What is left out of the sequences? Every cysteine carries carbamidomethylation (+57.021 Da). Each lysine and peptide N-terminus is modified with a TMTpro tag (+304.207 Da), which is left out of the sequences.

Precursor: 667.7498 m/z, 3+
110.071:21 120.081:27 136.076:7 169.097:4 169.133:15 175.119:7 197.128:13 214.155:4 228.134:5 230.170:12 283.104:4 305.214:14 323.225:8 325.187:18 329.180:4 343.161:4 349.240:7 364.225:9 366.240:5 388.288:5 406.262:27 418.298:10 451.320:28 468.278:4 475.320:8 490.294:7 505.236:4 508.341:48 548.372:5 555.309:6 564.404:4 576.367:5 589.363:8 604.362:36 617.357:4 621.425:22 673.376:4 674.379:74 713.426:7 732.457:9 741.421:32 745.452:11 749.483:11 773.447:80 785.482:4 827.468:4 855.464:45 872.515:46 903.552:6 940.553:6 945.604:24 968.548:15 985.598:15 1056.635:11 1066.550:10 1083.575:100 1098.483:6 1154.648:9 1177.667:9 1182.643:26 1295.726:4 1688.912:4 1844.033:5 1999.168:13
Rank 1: TPNGVVLAPVQLGK [very strong]
Molecular formula: C79[13C]14H159N19[15N]4O24
Mass error: -0.2 ppm
Matched intensity: 49%
Cleavages seen: 11 of 13
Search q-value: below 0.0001
Source protein: Cytoplasmic dynein 1 heavy chain 1 (Dync1h1, Q9JHU4)
Taxon: Mus musculus
Measured neutral mass: 2000.228 Da
Identified fragments: b(5) = 773.447, b(4) = 674.379, y(2) = 508.341, b(6) = 872.515, y(1) = 451.320, b(1) = 406.262, y(6) = 945.604, y(3) = 621.425, internal-PVQ = 325.187, b(7) = 985.598, internal-PV-CO = 169.133, intact tag = 305.214, internal-PV = 197.128, y(4) = 749.483, b(8) = 1056.635, a(5) = 745.452, y(4)-NH3 = 732.457, a(3) = 589.363, a(2) = 475.320, internal-VQ = 228.134, b(3) = 617.357, internal-AP = 169.097

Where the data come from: The sample was obtained from Mus musculus. Conditions of this sample: material: chondrocytes; extract: total protein (unenriched); fraction: 05. Enzyme: trypsin. For these measurements the instrument was Orbitrap Fusion Lumos.